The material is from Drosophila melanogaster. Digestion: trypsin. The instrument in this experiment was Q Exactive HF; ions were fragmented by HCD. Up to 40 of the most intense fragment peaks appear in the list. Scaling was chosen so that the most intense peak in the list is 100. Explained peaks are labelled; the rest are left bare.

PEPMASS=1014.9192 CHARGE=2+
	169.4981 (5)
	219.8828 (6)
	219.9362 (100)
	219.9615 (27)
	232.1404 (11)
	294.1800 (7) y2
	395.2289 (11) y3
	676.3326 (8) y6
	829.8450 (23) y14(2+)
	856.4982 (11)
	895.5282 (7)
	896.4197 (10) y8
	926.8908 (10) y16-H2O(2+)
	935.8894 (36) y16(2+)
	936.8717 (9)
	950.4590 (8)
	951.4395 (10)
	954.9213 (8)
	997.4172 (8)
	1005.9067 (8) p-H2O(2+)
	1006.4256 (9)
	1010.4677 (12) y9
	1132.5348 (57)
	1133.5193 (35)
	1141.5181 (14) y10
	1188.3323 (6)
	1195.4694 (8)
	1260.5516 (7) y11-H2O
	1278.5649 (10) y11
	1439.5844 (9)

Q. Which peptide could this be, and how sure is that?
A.
1. GTPDGYC[+57.0215]HMNGYGSHTFK: 99%

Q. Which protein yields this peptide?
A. Catalase (Cat, P17336), residues 202 to 219.

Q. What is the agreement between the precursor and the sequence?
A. Calculated m/z: 1014.9200; error: -0.8 ppm.